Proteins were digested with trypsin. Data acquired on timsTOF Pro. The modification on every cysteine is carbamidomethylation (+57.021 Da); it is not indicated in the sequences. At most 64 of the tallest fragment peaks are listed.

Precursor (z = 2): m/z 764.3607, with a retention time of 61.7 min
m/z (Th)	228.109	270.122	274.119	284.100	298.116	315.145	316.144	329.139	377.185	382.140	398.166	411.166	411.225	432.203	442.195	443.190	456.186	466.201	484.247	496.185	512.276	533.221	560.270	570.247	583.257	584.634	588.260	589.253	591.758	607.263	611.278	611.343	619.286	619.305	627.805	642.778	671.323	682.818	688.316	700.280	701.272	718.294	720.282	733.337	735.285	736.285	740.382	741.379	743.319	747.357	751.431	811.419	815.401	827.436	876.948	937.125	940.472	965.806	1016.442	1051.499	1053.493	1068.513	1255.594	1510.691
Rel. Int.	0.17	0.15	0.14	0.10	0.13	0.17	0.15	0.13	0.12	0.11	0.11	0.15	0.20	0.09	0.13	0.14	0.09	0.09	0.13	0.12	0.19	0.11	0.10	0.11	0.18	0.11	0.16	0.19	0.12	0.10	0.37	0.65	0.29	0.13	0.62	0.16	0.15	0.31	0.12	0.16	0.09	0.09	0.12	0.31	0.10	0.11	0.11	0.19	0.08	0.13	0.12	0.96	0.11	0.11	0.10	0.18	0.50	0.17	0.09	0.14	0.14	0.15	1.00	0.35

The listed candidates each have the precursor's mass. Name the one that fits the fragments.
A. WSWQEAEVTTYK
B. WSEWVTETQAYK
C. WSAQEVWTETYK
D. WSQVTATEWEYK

A - WSWQEAEVTTYK. Matches (b and y ions) = 12 for A, 4 for B, 4 for C and 3 for D.

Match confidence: 0.99
Explained peaks:
274.119: b2
411.225: y3
432.203: a3
442.195: b3-H2O
512.276: y4
570.247: b4-H2O
588.260: b4
611.343: y5
619.286: y10-NH3++
627.805: y10++
671.323: y11++
700.280: b5-NH3
740.382: y6
811.419: y7
940.472: y8
1016.442: b8
1051.499: y9-NH3
1068.513: y9